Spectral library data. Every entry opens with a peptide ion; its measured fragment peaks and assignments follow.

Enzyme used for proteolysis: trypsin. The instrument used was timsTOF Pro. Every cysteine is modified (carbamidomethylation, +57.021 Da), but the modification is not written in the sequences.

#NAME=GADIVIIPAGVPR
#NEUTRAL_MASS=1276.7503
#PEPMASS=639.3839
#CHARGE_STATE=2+
# mz	Intensity %	Annotation
201.13	1
213.16	3
226.12	3	int. PAG
227.13	2
244.08	1
244.10	6	b3
255.14	2	y2-NH3
272.17	3	y2
297.18	3
297.19	2
298.68	3	y6(2+)
312.16	2
324.18	2
329.17	2
329.18	9	a4
340.16	1
342.23	2
343.16	8
348.19	2
353.18	2
355.22	1	y7(2+)
356.18	1
357.18	15	b4
358.18	2
368.23	2
383.20	1
385.21	1
394.24	1
396.26	1
397.25	1
410.24	3
411.27	1
422.26	1
428.25	16	a5
429.23	2
441.27	1
442.27	3
456.25	16	b5
470.26	5
499.30	3	y5
523.32	4
524.31	2
541.28	1
541.33	7	a6
551.32	2	b6-H2O
569.27	2
569.33	14	b6
596.28	2
596.32	6
596.35	100	y6
596.38	4
598.37	1
600.28	1
622.29	1
637.39	3
664.40	2	b7-H2O
682.42	2	b7
709.44	58	y7
736.43	1
737.44	2
758.50	1
822.52	87	y8
832.51	1
921.59	51	y9
Confidence: near certain